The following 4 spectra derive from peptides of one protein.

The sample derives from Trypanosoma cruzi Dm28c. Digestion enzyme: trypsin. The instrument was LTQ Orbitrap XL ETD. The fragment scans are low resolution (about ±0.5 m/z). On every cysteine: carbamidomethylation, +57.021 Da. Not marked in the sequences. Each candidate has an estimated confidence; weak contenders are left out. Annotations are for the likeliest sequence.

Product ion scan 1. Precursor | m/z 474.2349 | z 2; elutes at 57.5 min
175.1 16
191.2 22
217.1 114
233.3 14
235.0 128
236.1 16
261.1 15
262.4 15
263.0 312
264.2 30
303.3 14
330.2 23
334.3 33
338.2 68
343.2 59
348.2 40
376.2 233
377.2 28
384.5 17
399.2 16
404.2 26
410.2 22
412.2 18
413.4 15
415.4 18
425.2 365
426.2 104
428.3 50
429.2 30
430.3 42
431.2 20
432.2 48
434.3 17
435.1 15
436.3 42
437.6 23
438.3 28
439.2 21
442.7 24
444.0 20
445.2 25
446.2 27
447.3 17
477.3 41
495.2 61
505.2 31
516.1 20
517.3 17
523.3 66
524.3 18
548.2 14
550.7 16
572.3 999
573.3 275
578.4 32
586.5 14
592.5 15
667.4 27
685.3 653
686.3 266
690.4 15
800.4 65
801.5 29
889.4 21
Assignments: y2 = 338.2; y3 = 425.2; y4 = 572.3; y5 = 685.3; y5 2+ = 343.2; y6 = 800.4; b2 = 263.0; b3 = 376.2; b4 = 523.3; y5-H2O = 667.4; b4-H2O = 505.2; a2 = 235.0; a3 = 348.2; a4 = 495.2; b3 M+1 = 377.2; y3 M+1 = 426.2; b4 M+1 = 524.3; y4 M+1 = 573.3; y5 M+1 = 686.3; y6 M+1 = 801.5
Best match: FDIFSYR
Est. probability: 99%
Lower-ranked matches: -

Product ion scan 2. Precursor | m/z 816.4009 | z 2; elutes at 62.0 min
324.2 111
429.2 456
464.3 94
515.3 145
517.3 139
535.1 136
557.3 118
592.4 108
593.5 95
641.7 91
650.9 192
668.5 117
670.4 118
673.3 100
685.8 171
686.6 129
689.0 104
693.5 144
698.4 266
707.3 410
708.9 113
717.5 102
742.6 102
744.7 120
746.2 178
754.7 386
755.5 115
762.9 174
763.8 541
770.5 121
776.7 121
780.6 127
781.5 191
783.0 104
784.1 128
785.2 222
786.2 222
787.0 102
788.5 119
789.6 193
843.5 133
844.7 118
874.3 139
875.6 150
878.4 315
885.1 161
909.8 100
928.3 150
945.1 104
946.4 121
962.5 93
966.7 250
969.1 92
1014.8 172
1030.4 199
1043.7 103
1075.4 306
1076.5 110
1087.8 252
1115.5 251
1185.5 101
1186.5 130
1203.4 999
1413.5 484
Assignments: y4 = 429.2; y5 = 557.3; y10 = 1115.5; y11 = 1186.5; b6 = 517.3; b10 = 946.4; b11 = 1075.4; b12 = 1203.4; b14 = 1413.5; b10-H2O = 928.3; b12-H2O = 1185.5; b11 M+1 = 1076.5
Best match: GMSLGATDNVEQPLLS
Est. probability: 99%
Lower-ranked matches: -

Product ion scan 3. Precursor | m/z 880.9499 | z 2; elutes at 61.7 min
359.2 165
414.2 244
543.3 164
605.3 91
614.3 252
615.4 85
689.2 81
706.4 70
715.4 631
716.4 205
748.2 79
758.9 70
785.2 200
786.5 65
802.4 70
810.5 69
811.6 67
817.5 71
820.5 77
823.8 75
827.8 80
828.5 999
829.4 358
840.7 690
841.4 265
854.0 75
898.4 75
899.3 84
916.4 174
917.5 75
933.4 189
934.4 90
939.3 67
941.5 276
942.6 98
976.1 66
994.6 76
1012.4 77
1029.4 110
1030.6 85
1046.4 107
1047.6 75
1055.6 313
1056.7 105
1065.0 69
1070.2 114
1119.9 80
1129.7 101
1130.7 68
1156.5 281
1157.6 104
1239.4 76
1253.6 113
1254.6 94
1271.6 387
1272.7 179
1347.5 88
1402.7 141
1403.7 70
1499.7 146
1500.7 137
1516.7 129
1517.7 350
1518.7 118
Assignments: y4 = 414.2; y5 = 543.3; y6 = 614.3; y7 = 715.4; y8 = 828.5; y9 = 941.5; y10 = 1055.6; y11 = 1156.5; y12 = 1271.6; y13 = 1402.7; y14 = 1516.7; y14 2+ = 758.9; b3 = 359.2; b5 = 605.3; b6 = 706.4; b7 = 820.5; b8 = 933.4; b9 = 1046.4; b12 = 1347.5; b14 = 1517.7; y8-H2O = 810.5; y12-H2O = 1253.6; b6-NH3 = 689.2; b7-H2O = 802.4; b8-NH3 = 916.4; b9-NH3 = 1029.4; b14-H2O or y14-NH3 = 1499.7; y6 M+1 = 615.4; y7 M+1 = 716.4; y8 M+1 = 829.4; b8-NH3 M+1 = 917.5; b8 M+1 = 934.4; y9 M+1 = 942.6; b9-NH3 M+1 = 1030.6; y10 M+1 = 1056.7; y11 M+1 = 1157.6; y12 M+1 = 1272.7; y13 M+1 = 1403.7; b14 M+1 = 1518.7
Best match: MLNMDTNILTAEGLPK
Est. probability: 99%
Lower-ranked matches: -

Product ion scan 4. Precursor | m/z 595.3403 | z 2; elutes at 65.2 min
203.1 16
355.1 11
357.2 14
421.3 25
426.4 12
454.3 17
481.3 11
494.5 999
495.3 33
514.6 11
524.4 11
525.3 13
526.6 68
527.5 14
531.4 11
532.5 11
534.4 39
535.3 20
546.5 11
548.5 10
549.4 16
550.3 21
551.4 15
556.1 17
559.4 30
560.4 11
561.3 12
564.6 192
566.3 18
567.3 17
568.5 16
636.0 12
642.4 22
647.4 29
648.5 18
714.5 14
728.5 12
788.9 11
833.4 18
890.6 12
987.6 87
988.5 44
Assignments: y3 = 421.3; y4 = 534.4; y5 = 647.4; y8 = 987.6; y8 2+ = 494.5; y8 M+1 = 988.5
Best match: TTPGWLIFVR
Est. probability: 99%
Lower-ranked matches: -

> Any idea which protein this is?
Plasma membrane ATPase (TCDM_05654, V5BDL7).

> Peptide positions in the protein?
TTPGWLIFVR (47-56), MLNMDTNILTAEGLPK (501-516), FDIFSYR (856-862), GMSLGATDNVEQPLLS (883-898).

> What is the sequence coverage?
Covered: 49 of 898 residues = 5%.